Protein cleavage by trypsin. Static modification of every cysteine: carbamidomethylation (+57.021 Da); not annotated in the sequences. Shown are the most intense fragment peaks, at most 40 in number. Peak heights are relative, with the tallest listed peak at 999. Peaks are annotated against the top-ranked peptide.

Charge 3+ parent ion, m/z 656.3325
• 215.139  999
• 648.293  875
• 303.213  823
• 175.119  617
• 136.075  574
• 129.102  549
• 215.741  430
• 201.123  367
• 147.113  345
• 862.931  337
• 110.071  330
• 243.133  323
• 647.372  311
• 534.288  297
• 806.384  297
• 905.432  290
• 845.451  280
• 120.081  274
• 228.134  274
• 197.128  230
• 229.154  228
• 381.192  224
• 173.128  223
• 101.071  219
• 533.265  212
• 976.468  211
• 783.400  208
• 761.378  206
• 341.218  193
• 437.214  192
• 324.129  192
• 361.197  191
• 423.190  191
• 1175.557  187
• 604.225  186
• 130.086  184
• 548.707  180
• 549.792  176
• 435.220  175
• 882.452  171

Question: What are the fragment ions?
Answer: 175.119 y1, 303.213 y2, 533.265 y4, 648.293 y5, 761.378 y6, 381.192 y6 2+, 905.432 y8, 976.468 y9, 1175.557 y11, 806.384 y15 2+, 862.931 y16 2+, 243.133 b2, 845.451 b8-H2O, 215.139 a2, 173.128 internal-SL-CO, 201.123 internal-SL, 324.129 internal-GEH, 437.214 internal-LGEH, 101.071 immonium Q, 110.071 immonium H

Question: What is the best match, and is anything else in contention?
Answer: ELLGEHIAQAGSLN[+0.9840]DDKR
Certainty: 99%
Other candidates: nothing close

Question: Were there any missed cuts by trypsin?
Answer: 1 skipped, after K17.

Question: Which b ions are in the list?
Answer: b2.

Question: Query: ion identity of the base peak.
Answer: m/z 215.139 is assigned as a2, that is, the first 2 residues (EL), charge 1+, minus CO.